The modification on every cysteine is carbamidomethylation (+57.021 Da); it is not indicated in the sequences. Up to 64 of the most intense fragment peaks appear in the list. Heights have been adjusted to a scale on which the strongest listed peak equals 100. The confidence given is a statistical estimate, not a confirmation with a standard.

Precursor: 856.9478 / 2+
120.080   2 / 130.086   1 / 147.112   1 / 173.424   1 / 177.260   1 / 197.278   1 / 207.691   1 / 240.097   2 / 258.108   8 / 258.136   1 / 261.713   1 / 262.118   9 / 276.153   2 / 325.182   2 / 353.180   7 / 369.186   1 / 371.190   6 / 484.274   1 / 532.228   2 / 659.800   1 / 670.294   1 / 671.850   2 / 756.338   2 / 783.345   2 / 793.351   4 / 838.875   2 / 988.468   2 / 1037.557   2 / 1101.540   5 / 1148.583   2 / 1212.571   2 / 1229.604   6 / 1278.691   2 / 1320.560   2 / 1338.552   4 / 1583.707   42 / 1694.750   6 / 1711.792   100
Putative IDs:
* EQLIQIDELM[Oxidation]HSIK 99%
Modified residues: oxidation on M10
Calculated mass: 1711.8815 Da
Precursor mass error: -0.2 ppm
Intensity explained: 20%
Measured neutral mass: 1711.881 Da
Residues whose order the peaks leave open: E1-Q2, D7-M10, H11-I13
Ion assignments:
y1-17	130.086
y1	147.112
b2-18	240.097
b2	258.108
b3-18	353.180
b3	371.190
b4	484.274
y11^2	671.850
y8	988.468
y9-64	1037.557
y9	1101.540
b10-17	1212.571
b10	1229.604
y11-64	1278.691

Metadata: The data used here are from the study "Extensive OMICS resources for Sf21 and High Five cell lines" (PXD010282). Organisms in this study: Spodoptera frugiperda and Trichoplusia ni. Enzyme: trypsin. Fragment peaks have been charge-reduced to 1+ wherever their charge could be determined.